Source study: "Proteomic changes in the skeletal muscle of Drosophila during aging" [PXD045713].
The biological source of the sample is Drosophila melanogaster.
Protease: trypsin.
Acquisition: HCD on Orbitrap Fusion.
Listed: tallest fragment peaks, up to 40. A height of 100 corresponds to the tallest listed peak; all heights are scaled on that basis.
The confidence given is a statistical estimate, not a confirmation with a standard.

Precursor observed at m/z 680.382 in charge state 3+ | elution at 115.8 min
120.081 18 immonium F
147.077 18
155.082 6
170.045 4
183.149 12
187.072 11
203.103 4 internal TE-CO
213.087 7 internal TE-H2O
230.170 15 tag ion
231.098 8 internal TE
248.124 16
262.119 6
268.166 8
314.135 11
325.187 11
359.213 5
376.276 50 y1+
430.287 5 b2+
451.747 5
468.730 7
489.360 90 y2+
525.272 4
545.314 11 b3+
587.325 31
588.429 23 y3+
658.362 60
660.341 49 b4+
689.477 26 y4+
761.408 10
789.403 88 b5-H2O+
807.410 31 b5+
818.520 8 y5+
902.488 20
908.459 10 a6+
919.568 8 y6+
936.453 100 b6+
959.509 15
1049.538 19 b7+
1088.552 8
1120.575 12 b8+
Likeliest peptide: [+229.1629]-SIDDFELATETVLK[+229.1629] (confidence 0.99)
PTMs: a TMT 6/10/11-plex tag on the N-terminus and a TMT 6/10/11-plex tag on K14 | Elemental formula: C86[13C]8H153N17[15N]2O30 | Theoretical neutral mass: 2038.1240 Da | Share of listed intensity explained: 68% | Bonds covered: 12 of 13 | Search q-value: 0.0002 | Source protein: E3 UFM1-protein ligase 1 homolog (Ufl1, Q9VI55) | Precursor neutral mass: 2038.124 Da | Residues whose order the peaks leave open: S1-I2